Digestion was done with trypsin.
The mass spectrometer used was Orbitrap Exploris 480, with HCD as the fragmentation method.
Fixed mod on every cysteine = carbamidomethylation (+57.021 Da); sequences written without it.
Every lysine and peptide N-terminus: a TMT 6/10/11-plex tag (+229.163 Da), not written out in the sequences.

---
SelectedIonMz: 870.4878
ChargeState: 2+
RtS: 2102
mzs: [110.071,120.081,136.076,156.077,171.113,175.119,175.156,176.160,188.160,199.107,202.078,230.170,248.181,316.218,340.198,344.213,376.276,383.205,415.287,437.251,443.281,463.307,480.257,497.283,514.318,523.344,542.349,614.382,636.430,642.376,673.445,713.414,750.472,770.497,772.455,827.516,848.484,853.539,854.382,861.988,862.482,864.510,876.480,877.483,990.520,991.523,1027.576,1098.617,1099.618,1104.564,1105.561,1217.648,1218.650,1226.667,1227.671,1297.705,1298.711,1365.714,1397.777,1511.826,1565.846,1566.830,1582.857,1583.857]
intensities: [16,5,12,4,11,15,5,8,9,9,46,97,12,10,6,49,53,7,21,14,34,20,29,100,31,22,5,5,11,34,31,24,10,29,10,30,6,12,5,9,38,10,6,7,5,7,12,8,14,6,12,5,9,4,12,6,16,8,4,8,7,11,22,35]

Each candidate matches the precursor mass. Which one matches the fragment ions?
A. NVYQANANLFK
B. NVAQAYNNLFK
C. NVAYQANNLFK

B, NVAQAYNNLFK. Matched b and y ions stand at 10 for A, 18 for B and 14 for C.

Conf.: 0.90
Assigned peaks:
376.276: y1
523.344: y2
636.430: y3
750.472: y4
864.510: y5
1027.576: y6
1098.617: y7
1226.667: y8
1297.705: y9
344.213: b1
443.281: b2
514.318: b3
642.376: b4
713.414: b5
876.480: b6
990.520: b7
1104.564: b8
1217.648: b9
316.218: a1
415.287: a2
614.382: a4
848.484: a6
861.988: precursor-17(2+)
171.113: int VA
120.081: immonium F
136.076: immonium Y
230.170: cleaved tag
877.483: b6 13C